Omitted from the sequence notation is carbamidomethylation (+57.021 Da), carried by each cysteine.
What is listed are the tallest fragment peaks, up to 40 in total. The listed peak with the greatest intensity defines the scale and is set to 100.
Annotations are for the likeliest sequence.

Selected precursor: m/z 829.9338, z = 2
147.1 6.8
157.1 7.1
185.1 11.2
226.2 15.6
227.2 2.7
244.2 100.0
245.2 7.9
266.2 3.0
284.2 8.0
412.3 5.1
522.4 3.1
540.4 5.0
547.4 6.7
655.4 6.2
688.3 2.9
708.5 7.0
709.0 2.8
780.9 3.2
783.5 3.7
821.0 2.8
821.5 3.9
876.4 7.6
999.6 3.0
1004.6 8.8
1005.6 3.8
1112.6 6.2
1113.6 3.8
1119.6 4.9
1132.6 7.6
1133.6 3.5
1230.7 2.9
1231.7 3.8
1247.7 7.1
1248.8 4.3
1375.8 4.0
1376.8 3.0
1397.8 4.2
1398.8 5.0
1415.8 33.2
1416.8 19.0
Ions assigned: y(1) = 147.1, y(2) = 244.2, y(5) = 547.4, y(8) = 876.4, y(9) = 1004.6, y(10) = 1119.6, y(11) = 1247.7, y(12) = 1375.8, y(12)(2+) = 688.3, b(2) = 185.1, b(3) = 284.2, b(4) = 412.3, b(5) = 540.4, b(6) = 655.4, b(7) = 783.5, b(9) = 999.6, b(10) = 1112.6, b(13) = 1415.8, b(13)(2+) = 708.5, y(2)-H2O = 226.2, y(11)-NH3 = 1230.7, b(3)-H2O = 266.2, b(5)-H2O = 522.4, b(13)-H2O = 1397.8, b(13)-NH3 = 1398.8, a(2) = 157.1, prec-H2O(2+) = 821.0, y(9) isotope = 1005.6, b(10) isotope = 1113.6, y(11) isotope = 1248.8, y(12) isotope = 1376.8, b(13) isotope = 1416.8
Proposed sequence: SPVKQDKSEISTDPK
Assignment confidence: 0.99
Modifications: none; Chemical formula: C70H119N19O27; Monoisotopic mass: 1657.8523 Da; Precursor mass error: +0.5 ppm; Backbone bonds with an ion: 10 of 14; Source protein: Serine/arginine repetitive matrix protein 2 (Srrm2, Q8BTI8); Protein positions: 1077-1091; Protein's organism: Mus musculus

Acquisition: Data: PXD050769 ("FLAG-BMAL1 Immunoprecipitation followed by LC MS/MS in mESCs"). Organism: Mus musculus. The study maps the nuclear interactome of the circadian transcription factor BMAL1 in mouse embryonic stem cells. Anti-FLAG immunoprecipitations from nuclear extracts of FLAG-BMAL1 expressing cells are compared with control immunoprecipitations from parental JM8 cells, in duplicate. Recorded for this sample: strain: embryonic stem cells; material: nuclear extract; genotype: FLAG-BMAL1 expressing; treatment: anti-FLAG immunoprecipitation; extract: anti-FLAG pull-down, on-bead tryptic digest. enzyme=trypsin. Which instrument and fragmentation? LTQ Orbitrap and HCD. MS2 resolution: low (0.5 m/z tolerance).